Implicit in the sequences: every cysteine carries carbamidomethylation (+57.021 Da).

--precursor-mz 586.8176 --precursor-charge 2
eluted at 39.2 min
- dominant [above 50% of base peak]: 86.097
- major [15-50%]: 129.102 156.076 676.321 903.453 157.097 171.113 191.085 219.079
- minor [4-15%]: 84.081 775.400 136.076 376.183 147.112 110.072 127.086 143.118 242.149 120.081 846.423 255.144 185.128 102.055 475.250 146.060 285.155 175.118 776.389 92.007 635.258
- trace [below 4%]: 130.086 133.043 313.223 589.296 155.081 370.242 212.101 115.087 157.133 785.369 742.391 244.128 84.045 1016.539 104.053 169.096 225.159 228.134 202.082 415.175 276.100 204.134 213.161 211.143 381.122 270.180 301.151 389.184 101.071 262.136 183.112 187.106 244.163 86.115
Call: GVLGAVSNVNDK - 0.99
Molecular formula: C49H85N15O18
Theoretical neutral mass: 1171.6197 Da
Matched intensity: 60%
Bonds covered: 10 of 11
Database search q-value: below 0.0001
Measured neutral mass: 1171.621 Da
Residues the ladder does not order: G1-V2
Annotation: 147.112 y(1) +K; 262.136 y(2) +D; 376.183 y(3) +N; 475.250 y(4) +V; 589.296 y(5) +N; 676.321 y(6) +S; 775.400 y(7) +V; 846.423 y(8) +A; 903.453 y(9) +G; 1016.539 y(10) +L; 157.097 b(2) +GV; 270.180 b(3) +L; 130.086 y(1)-NH3; 244.128 y(2)-H2O; 129.102 a(2); 143.118 int. LG-CO; 169.096 int. VS-H2O; 171.113 int. LG; 187.106 int. VS; 202.082 int. SN; 213.161 int. VL; 228.134 int. GAV; 242.149 int. LGA; 301.151 int. VSN; 84.081 imm(K-NH3); 86.097 imm(L/I)

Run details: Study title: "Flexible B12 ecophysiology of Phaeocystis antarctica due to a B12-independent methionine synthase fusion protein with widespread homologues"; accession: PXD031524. Origin (species): Phaeocystis antarctica. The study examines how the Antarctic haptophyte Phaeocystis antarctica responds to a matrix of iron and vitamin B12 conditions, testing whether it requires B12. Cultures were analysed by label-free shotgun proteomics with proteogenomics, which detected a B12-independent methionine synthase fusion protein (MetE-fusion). The peptides result from digestion with trypsin. The data come from Q Exactive.